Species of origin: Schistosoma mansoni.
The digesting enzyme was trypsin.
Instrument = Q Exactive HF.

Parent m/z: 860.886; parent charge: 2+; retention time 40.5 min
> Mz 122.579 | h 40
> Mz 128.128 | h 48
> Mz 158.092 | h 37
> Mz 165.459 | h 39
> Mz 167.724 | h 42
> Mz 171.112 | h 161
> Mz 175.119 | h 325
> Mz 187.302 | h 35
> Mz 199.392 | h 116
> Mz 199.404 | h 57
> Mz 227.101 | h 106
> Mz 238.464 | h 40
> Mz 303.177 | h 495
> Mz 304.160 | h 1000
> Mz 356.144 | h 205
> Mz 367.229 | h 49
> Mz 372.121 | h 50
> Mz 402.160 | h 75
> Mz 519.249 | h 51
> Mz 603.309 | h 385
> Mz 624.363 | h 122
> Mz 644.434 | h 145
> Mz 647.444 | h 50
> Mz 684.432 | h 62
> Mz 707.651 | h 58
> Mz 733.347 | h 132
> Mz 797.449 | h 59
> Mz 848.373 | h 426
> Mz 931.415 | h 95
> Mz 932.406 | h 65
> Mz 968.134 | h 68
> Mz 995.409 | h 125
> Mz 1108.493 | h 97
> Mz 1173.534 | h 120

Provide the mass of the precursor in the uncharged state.
1719.757 Da; that is (m/z − 1.00728) times 2.

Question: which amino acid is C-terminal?
The residue is arginine (R).

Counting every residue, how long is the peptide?
15 residues.

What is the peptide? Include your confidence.
AVSPEELM[+15.9949]N[+0.9840]DVTDQR
Conf.: very high

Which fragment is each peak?
y1 (175.119) | y2 (303.177) | y4 (519.249) | y6 (733.347) | y7 (848.373) | y8 (995.409) | y9 (1108.493) | b2 (171.112) | y1-NH3 (158.092) | y8-CH4SO (931.415) | y10-CH4SO (1173.534) | int PEE (356.144)

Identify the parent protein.
Filamin (A0A5K4E8T7), residues 1724 to 1738; number of other genes with the same peptide: 4.

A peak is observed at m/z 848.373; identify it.
For m/z 848.373, the assignment is y7: the last 7 residues (NDVTDQR), charge 1+.

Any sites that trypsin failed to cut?
No.

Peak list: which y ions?
y1, y2, y4, y6, y7, y8 and y9.